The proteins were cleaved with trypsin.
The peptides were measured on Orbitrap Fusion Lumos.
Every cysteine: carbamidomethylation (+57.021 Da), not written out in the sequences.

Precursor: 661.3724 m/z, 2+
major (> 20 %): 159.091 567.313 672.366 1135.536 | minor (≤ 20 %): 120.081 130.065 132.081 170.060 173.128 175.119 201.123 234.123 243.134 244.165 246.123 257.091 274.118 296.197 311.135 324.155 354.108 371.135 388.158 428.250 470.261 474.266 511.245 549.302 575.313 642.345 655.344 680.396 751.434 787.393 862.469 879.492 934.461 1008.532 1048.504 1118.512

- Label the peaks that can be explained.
  y2 +PK 244.165
y4 +PE 470.261
y5 +P 567.313
y6 +L 680.396
y7 +A 751.434
y8 +Q 879.492
y9 +E 1008.532
b2 +LS 201.123
b6 642.345
y5-H2O 549.302
y8-NH3 862.469
b3-H2O 296.197
a2 173.128
internal PPE 324.155

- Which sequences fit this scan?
  LSLEQALPPEPK, probability 99%

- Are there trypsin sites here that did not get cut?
  Count: 0.

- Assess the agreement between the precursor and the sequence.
  The m/z should be 661.3717 in theory, so the error is +1.0 ppm.